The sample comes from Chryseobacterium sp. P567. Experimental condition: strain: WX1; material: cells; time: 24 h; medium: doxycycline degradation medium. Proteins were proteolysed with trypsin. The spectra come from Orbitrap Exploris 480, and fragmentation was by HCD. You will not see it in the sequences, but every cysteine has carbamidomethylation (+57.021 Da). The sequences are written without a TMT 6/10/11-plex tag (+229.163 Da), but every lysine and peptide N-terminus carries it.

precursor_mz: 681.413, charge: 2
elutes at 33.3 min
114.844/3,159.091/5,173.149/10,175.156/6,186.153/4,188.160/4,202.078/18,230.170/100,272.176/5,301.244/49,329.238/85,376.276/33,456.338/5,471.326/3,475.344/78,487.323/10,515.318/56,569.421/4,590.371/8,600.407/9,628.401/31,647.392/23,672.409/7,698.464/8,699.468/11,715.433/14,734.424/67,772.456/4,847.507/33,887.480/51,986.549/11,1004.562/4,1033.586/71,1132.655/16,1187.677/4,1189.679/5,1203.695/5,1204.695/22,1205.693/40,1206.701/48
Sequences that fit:
1. VWISGDVK - very high, 99%
PTMs: only the fixed ones
Molecular formula: C58[13C]8H106N12[15N]2O16
Monoisotopic mass: 1360.8120 Da
Intensity explained: 77%
Bond coverage: 7 of 7
Observed mass: 1360.811 Da
Order not fixed by the main ion series: none
Labelled peaks:
159.091,W immonium
230.170,intact tag
301.244,a1
329.238,b1
376.276,y1
475.344,y2
487.323,a2
515.318,b2
590.371,y3
600.407,a3
628.401,b3
647.392,y4
672.409,parent-H2O++
715.433,b4
734.424,y5
772.456,b5
847.507,y6
887.480,b6
986.549,b7
1033.586,y7